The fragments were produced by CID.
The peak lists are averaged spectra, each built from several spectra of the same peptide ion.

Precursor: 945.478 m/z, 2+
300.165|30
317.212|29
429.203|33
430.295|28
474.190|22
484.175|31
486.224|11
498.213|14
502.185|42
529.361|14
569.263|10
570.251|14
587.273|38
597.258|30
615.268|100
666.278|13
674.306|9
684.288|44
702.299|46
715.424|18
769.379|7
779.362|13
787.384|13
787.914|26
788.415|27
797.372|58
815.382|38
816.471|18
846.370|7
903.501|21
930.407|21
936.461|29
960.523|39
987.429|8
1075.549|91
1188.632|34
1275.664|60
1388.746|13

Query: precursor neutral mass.
The m/z less the proton mass (1.00728), all multiplied by 2, is 1888.941 Da.

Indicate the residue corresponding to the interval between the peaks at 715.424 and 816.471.
The spacing of 101.047 matches threonine (T), whose residue mass is 101.048.

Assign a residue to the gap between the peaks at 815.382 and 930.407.
That is a gap of 115.025, so it matches asparagine (N) with deamidation (residue mass 115.027).

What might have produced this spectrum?
EGEWLSLN[Deamidated]GSTGEVILGK
Conf.: 0.99

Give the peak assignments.
300.165 -> internal WL, 317.212 -> y3, 429.203 -> internal EWL, 430.295 -> y4, 474.190 -> a4, 484.175 -> b4-H2O, 486.224 -> internal GEWL, 502.185 -> b4, 529.361 -> y5, 587.273 -> a5, 597.258 -> b5-H2O, 615.268 -> b5, 674.306 -> a6, 684.288 -> b6-H2O, 702.299 -> b6, 715.424 -> y7, 787.384 -> a7, 787.914 -> y15(2+), 788.415 -> y15(2+)+i, 797.372 -> b7-H2O, 815.382 -> b7, 816.471 -> y8, 903.501 -> y9, 930.407 -> b8, 936.461 -> prec-H2O(2+), 960.523 -> y10, 987.429 -> b9, 1075.549 -> y11, 1188.632 -> y12, 1275.664 -> y13, 1388.746 -> y14

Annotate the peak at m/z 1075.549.
m/z 1075.549 is identified as y11, representing the last 11 residues (NGSTGEVILGK), charge 1+.

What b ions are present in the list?
b4, b5, b6, b7, b8 and b9.